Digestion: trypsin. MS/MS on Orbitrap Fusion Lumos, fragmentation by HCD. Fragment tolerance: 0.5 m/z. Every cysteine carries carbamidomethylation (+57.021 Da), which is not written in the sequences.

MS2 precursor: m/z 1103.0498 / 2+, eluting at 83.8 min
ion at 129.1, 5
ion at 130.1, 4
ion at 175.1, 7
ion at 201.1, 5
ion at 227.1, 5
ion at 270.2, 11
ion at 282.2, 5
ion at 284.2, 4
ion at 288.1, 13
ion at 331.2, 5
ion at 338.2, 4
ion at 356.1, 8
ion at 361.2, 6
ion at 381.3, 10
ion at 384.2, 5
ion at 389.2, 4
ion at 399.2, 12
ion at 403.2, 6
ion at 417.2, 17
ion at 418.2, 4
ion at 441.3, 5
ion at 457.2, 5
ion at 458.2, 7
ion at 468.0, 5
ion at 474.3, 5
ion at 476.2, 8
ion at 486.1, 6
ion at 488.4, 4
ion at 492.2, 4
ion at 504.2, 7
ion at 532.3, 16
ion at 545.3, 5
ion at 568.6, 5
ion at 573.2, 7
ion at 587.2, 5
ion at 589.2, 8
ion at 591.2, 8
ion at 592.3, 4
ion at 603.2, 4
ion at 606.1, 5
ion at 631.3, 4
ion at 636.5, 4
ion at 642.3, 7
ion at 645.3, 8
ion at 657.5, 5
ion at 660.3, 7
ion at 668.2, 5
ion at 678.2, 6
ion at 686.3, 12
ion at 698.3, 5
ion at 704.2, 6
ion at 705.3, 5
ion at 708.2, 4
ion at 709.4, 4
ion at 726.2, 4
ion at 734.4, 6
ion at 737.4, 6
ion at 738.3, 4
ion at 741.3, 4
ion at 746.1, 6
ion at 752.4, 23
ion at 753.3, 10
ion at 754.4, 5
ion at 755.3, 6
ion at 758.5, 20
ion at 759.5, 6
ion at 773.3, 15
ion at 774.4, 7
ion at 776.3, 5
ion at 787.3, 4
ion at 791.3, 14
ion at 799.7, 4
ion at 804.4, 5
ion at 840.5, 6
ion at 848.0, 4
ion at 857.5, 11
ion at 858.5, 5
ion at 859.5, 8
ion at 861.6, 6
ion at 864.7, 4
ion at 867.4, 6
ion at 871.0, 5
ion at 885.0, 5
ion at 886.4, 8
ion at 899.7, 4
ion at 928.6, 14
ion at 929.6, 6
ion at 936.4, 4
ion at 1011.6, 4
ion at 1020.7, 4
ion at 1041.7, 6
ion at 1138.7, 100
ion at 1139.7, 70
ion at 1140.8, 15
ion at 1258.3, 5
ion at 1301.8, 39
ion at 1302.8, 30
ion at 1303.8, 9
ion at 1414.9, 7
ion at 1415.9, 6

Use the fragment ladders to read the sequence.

Precursor: m/z 1103.0498; charge: 2+; neutral mass: 2204.085 Da.

y ladder, starting at 19.018 for water plus a proton, read from the C-terminus:
y1 175.1: +156.1 = R
y(n) 532.3: +357.2 = an unresolved gap
y(n) 645.3: +113.0 = L/I
y(n) 758.5: +113.2 = L/I
y(n) 857.5: +99.0 = V
y(n) 928.6: +71.1 = A
y(n) 1041.7: +113.1 = L/I
y(n) 1138.7: +97.0 = P
y(n) 1301.8: +163.1 = Y
y(n) 1414.9: +113.1 = L/I
The whole peptide (MH+) lies 790.2 above the last y ion, matching an unresolved gap

Take a proton (1.007) as the start and read the b series from the N-terminus:
b2 201.1: +200.1 = a gap that fits A + E, or L/I + S, or T + V (order open)
b3 288.1: +87.0 = S
b(n) 474.3: +186.2 = a gap that fits W, or A + D, or E + G, or S + V (order open)
b(n) 589.2: +114.9 = D
b(n) 704.2: +115.0 = D
b(n) 791.3: +87.1 = S

So far the sequence reads <gap 200.1>S<gap 186.2>DDSLYPLAVLL<gap 357.2>R, with masses in place of the unread parts. I and L are not distinguished.

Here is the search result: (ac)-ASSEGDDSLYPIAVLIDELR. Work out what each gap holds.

The gap of 200.1 is (ac)-AS, calculated 200.080.
The gap of 186.2 is EG, calculated 186.064.
The gap of 357.2 is DEL, calculated 357.154.
Total: 2204.085 Da calculated, 2204.085 Da from the precursor.

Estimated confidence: almost certain
Matched peaks: 175.1 (y1), 201.1 (b2), 270.2 (b3-H2O), 288.1 (b3), 389.2 (a4), 399.2 (y3-H2O or b4-H2O), 417.2 (b4 or y3), 474.3 (b5), 532.3 (y4), 589.2 (b6), 645.3 (y5), 686.3 (b7-H2O), 704.2 (b7), 758.5 (y6), 759.5 (y6+i), 773.3 (b8-H2O), 774.4 (b8-H2O+i), 791.3 (b8), 857.5 (y7), 858.5 (y7+i), 886.4 (b9-H2O), 928.6 (y8), 929.6 (y8+i), 1041.7 (y9), 1138.7 (y10), 1139.7 (y10+i), 1301.8 (y11), 1302.8 (y11+i), 1414.9 (y12), 1415.9 (y12+i)